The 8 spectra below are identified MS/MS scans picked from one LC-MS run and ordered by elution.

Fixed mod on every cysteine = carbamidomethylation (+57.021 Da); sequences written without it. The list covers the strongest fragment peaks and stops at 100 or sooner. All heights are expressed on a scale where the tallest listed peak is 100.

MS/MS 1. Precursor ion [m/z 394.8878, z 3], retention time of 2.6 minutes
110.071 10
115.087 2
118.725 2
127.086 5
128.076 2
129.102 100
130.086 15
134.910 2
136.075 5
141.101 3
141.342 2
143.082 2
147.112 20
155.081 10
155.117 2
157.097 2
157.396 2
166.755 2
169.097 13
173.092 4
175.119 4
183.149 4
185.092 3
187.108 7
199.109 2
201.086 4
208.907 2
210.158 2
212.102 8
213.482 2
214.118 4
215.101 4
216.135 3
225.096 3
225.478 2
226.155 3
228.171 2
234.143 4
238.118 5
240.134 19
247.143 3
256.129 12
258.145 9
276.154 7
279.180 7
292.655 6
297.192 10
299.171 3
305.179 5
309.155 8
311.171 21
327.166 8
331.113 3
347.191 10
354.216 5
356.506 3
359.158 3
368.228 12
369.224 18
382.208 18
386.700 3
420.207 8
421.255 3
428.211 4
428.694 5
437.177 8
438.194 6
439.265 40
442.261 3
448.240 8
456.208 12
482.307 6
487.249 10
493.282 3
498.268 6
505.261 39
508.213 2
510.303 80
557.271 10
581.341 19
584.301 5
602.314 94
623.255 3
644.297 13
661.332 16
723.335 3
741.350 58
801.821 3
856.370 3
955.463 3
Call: KPAAAAAPGTAEK (firm)
Precursor error: +1.0 ppm
Order not shown by the fragments: K1-P2
Ion assignments: 115.087 internal-AA-CO, 127.086 internal-PG-CO, 129.102 y(1)-H2O, 130.086 y(1)-NH3, 141.101 internal-PA-CO, 143.082 internal-AA, 147.112 y(1), 155.081 internal-PG, 169.097 internal-PA, 173.092 internal-TA, 201.086 internal-AE, 214.118 internal-AAA, 226.155 b(2), 238.118 internal-PGT-H2O, 240.134 internal-PAA, 247.143 b(6)-NH3++, 256.129 internal-PGT, 258.145 y(2)-H2O, 276.154 y(2), 279.180 b(3)-H2O, 292.655 y(6)-H2O++, 297.192 b(3), 311.171 internal-PAAA, 327.166 internal-APGT, 347.191 y(3), 359.158 internal-GTAE, 368.228 b(4), 382.208 internal-PAAAA, 421.255 b(5)-H2O, 439.265 b(5), 448.240 y(4), 456.208 internal-PGTAE, 482.307 a(6), 487.249 y(5)-H2O, 505.261 y(5), 510.303 b(6), 581.341 b(7), 584.301 y(6)-H2O, 602.314 y(6)

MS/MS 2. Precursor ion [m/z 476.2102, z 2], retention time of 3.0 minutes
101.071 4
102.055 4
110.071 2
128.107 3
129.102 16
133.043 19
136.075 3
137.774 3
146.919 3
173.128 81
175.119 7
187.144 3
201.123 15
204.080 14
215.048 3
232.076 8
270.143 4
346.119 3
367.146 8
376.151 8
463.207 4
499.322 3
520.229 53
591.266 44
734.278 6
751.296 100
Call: TVCAGGCAR (firm)
Precursor error: -0.4 ppm
Order not shown by the fragments: T1-V2, G6-A8
Ion assignments: 133.043 imm C(cam), 173.128 a(2), 175.119 y(1), 201.123 b(2), 204.080 internal-CA-CO, 232.076 internal-CA, 346.119 internal-CAGG, 376.151 y(7)++, 463.207 y(4), 520.229 y(5), 591.266 y(6), 751.296 y(7)

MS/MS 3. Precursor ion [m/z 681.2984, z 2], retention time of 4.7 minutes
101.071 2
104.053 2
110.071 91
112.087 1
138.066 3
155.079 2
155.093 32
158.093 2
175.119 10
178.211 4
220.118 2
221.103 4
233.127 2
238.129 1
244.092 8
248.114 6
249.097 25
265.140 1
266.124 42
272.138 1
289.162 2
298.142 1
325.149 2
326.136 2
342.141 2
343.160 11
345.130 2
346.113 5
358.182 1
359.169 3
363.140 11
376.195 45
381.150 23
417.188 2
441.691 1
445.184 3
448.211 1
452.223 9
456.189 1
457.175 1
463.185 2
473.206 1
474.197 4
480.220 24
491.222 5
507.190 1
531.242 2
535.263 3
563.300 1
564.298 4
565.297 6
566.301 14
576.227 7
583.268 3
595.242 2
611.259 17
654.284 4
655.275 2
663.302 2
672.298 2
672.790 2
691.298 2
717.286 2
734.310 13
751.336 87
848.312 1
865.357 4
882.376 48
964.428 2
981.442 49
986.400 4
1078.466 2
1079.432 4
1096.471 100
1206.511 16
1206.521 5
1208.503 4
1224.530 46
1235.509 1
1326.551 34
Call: HQDVMPYDSNR (firm)
Precursor error: -0.6 ppm
Order not shown by the fragments: none
Ion assignments: 101.071 imm Q, 104.053 imm M, 110.071 imm H, 112.087 imm R-NH3, 158.093 y(1)-NH3, 175.119 y(1), 238.129 a(2), 244.092 internal-QD, 248.114 b(2)-H2O, 249.097 b(2)-NH3, 266.124 b(2), 272.138 y(2)-NH3, 289.162 y(2), 343.160 internal-QDV, 358.182 y(3)-H2O, 359.169 y(3)-NH3, 363.140 b(3)-H2O, 376.195 y(3), 381.150 b(3), 441.691 y(7)++, 452.223 a(4), 463.185 internal-PYDS, 473.206 y(4)-H2O, 474.197 y(4)-NH3, 480.220 b(4), 491.222 y(4), 507.190 internal-MPYD, 583.268 a(5), 611.259 b(5), 654.284 y(5), 672.298 precursor-H2O++, 672.790 precursor-NH3++, 734.310 y(6)-NH3, 751.336 y(6), 865.357 y(7)-NH3, 882.376 y(7), 981.442 y(8), 986.400 b(8), 1078.466 y(9)-H2O, 1096.471 y(9), 1206.521 y(10)-H2O, 1224.530 y(10)

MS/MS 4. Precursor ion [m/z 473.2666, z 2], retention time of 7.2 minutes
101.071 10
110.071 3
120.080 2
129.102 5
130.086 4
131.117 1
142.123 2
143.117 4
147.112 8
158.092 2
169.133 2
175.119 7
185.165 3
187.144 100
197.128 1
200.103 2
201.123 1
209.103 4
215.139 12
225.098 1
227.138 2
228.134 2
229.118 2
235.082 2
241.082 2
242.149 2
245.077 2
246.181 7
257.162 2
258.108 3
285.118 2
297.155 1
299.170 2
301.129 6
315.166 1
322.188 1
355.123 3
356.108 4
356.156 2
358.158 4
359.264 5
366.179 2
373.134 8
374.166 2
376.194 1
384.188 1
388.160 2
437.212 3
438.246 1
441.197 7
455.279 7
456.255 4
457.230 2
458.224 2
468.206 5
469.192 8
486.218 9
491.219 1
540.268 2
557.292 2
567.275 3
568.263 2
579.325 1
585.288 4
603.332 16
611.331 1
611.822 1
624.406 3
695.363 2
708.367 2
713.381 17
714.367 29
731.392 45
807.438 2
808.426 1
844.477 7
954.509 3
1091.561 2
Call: TLQEDLVK (firm)
Precursor error: +0.8 ppm
Order not shown by the fragments: E4-D5
Ion assignments: 101.071 imm Q, 129.102 y(1)-H2O, 130.086 y(1)-NH3, 147.112 y(1), 187.144 a(2), 197.128 b(2)-H2O, 201.123 internal-DL-CO, 215.139 b(2), 229.118 internal-DL, 242.149 internal-LQ, 245.077 internal-ED, 246.181 y(2), 258.108 internal-QE, 355.123 internal-QED-H2O, 358.158 internal-EDL, 359.264 y(3), 373.134 internal-QED, 457.230 internal-EDLV, 486.218 internal-LQED, 603.332 y(5), 713.381 y(6)-H2O, 714.367 y(6)-NH3, 731.392 y(6), 844.477 y(7)

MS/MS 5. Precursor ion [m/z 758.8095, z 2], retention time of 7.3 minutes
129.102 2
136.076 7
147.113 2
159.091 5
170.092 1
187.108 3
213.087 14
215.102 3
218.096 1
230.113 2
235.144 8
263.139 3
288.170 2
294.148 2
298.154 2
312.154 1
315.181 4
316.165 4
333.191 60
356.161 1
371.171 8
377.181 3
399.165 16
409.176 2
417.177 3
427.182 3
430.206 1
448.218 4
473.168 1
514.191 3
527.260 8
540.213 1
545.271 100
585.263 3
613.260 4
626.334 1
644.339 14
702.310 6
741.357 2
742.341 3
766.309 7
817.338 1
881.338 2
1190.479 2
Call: YVNMQDPEMDM(+15.99)K (good)
Precursor error: +0.0 ppm
Order not shown by the fragments: Y1-V2, M4-Q5, P7-E8
Ion assignments: 129.102 y(1)-H2O, 136.076 imm Y, 147.113 y(1), 235.144 a(2), 263.139 b(2), 294.148 y(2), 377.181 b(3), 409.176 y(3), 540.213 y(4), 702.310 y(6)-CH4SO, 766.309 y(6), 817.338 y(7)-CH4SO, 881.338 y(7), 1190.479 y(10)-CH4SO

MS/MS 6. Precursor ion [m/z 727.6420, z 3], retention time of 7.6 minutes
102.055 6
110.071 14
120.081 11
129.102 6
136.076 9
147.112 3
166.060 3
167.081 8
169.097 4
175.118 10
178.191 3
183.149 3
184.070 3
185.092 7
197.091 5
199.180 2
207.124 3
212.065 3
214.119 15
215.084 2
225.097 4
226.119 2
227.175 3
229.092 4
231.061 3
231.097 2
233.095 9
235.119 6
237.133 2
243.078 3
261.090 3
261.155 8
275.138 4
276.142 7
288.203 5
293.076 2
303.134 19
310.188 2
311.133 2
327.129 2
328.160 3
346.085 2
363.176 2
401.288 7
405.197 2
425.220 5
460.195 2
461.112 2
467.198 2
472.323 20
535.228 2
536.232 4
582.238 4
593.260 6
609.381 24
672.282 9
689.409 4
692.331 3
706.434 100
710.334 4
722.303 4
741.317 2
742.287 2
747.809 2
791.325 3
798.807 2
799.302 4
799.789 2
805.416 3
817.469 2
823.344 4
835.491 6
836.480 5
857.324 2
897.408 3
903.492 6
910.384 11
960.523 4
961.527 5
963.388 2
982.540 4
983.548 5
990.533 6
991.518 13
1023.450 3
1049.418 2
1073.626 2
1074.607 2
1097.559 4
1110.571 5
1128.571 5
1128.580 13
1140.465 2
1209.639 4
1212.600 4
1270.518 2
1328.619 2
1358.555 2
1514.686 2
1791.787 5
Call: EMEPISHSSCLSTEGMEEK (firm)
Precursor error: -1.4 ppm
Order not shown by the fragments: E1-M2, P4-I5, H7-S8, S9-C10
Ion assignments: 102.055 a(1), 110.071 imm H, 129.102 y(1)-H2O, 147.112 y(1), 233.095 a(2), 243.078 b(2)-H2O, 261.090 b(2), 405.197 y(3), 536.232 y(4), 593.260 y(5), 722.303 y(6), 747.809 y(13)++, 791.325 y(14)++, 823.344 y(7), 910.384 y(8), 1023.450 y(9), 1140.465 b(10)-H2O, 1270.518 y(11), 1358.555 b(12), 1791.787 y(16)
Another precursor seems to contribute: VNNPDNHAHYTEADDDDFEPHAIIR (4+, m/z 727.07): 175.118 y(1), 214.119 b(2), 288.203 y(2), 328.160 b(3), 401.288 y(3), 472.323 y(4), 609.381 y(5), 706.434 y(6), 982.540 y(8), 1212.600 y(10)

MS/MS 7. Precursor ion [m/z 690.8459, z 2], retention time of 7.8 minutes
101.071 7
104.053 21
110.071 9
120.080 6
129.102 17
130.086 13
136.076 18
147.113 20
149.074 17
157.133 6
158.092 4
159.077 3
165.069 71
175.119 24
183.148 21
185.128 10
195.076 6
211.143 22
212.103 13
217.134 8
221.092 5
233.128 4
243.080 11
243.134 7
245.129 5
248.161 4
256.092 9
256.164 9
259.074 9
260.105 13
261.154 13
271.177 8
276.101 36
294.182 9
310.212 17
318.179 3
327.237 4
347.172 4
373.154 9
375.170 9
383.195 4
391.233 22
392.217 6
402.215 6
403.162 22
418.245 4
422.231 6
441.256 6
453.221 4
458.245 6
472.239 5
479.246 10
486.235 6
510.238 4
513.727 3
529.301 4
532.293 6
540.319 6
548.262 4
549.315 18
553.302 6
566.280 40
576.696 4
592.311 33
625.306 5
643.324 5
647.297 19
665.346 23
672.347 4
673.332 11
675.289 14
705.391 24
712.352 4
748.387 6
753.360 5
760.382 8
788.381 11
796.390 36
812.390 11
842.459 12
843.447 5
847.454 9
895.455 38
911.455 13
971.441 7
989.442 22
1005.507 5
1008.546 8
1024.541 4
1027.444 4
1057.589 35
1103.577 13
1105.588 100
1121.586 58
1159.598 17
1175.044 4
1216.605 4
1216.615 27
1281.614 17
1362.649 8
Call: M(+15.99)QPLVMVSSGSTK (firm)
Precursor error: -1.2 ppm
Order not shown by the fragments: M1-Q2, G10-S11
Ion assignments: 101.071 imm Q, 104.053 imm M, 129.102 y(1)-H2O, 130.086 y(1)-NH3, 147.113 y(1), 212.103 b(2)-CH4SO, 248.161 y(2), 259.074 b(2)-NH3, 276.101 b(2), 310.212 internal-PLV, 373.154 b(3), 392.217 y(4), 441.256 internal-PLVM, 458.245 a(4), 479.246 y(5), 486.235 b(4), 540.319 internal-PLVMV, 548.262 y(6)-H2O, 553.302 y(11)++, 566.280 y(6), 665.346 y(7), 796.390 y(8), 895.455 y(9), 1008.546 y(10), 1105.588 y(11), 1216.615 y(12)-NH3

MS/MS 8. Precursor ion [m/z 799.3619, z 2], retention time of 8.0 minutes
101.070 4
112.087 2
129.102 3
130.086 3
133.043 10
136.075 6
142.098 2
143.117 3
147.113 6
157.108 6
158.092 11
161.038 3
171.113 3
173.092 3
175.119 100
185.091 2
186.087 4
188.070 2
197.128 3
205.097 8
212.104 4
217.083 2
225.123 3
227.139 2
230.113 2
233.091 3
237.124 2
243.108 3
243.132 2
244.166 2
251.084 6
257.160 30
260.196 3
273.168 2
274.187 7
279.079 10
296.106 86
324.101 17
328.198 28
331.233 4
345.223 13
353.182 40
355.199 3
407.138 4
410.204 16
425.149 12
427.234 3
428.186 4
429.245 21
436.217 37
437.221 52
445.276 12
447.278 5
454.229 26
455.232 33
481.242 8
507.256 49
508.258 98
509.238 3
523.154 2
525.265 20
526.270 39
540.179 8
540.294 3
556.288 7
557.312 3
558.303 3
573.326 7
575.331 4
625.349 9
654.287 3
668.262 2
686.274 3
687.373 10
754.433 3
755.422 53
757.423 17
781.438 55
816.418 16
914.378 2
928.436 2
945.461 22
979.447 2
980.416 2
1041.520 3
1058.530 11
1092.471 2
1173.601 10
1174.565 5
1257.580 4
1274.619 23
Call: CYTDLEENQNALK (firm)
Precursor error: +0.2 ppm
Order not shown by the fragments: C1-Y2, N8-Q9
Ion assignments: 101.070 imm Q, 129.102 y(1)-H2O, 130.086 y(1)-NH3, 133.043 a(1), 136.075 imm Y, 147.113 y(1), 260.196 y(2), 296.106 a(2), 324.101 b(2), 331.233 y(3), 407.138 b(3)-H2O, 425.149 b(3), 428.186 internal-NQNA, 445.276 y(4), 540.179 b(4), 687.373 y(6), 816.418 y(7), 928.436 y(8)-NH3, 945.461 y(8), 1041.520 y(9)-NH3, 1274.619 y(11)

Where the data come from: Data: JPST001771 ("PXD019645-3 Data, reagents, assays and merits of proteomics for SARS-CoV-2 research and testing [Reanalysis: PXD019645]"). Recorded for this sample: material: cells. Proteolysis was carried out with trypsin. Data were collected on Orbitrap Fusion Lumos.